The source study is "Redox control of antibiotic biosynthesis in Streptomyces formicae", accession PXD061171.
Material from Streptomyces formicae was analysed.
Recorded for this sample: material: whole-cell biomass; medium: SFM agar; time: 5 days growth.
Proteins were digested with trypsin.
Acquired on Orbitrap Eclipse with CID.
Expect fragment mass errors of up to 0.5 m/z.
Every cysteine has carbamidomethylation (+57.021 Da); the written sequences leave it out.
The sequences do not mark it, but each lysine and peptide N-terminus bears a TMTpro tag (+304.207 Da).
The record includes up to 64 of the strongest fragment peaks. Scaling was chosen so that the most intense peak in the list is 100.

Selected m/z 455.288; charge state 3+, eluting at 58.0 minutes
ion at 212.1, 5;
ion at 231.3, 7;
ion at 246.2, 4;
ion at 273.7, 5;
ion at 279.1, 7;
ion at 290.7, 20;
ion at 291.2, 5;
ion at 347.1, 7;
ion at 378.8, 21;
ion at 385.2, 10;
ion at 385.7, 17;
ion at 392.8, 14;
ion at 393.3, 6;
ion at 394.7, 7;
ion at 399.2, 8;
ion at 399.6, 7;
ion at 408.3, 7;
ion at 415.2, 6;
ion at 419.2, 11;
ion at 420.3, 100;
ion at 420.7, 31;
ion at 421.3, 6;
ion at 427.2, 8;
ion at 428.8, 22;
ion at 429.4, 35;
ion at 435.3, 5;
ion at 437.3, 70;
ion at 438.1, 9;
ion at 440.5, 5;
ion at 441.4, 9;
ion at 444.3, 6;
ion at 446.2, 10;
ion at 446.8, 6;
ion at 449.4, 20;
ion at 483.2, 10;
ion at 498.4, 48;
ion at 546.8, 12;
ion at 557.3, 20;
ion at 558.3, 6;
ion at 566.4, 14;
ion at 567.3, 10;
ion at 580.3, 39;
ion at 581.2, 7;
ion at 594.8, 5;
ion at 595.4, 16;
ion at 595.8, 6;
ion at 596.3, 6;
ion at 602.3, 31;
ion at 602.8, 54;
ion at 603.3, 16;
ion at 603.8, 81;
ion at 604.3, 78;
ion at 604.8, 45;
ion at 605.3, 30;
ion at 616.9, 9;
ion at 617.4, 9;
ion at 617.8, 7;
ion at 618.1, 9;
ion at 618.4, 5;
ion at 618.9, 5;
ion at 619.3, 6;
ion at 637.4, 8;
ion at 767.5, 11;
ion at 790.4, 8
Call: RLPLPGGPPR (0.99)
PTMs: only the fixed ones
Elemental formula: C56[13C]7H107N17[15N]2O14
Calculated mass: 1362.8420 Da
Matched intensity: 21%
Bond coverage: 6 of 9
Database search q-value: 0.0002
From protein: Ferredoxin reductase (KY5_2586c, A0A291Q848)
Position in protein: 113-122
Protein's organism: Streptomyces formicae
Neutral mass: 1362.842 Da
Order taken from the database: R1-L2, P3-L4
Ion assignments:
| m/z | ion |
|---|---|
| 290.7 | y6++ |
| 392.8 | b4++ |
| 441.4 | b5++ |
| 449.4 | precursor-H2O+++ |
| 483.2 | y5+ |
| 498.4 | b7++ |
| 546.8 | b8++ |
| 557.3 | b2-NH3+ |
| 558.3 | b2-NH3+ 13C |
| 580.3 | y6+ |
| 581.2 | y6+ 13C |
| 595.4 | b9++ |
| 767.5 | b4-NH3+ |
| 790.4 | y8+ |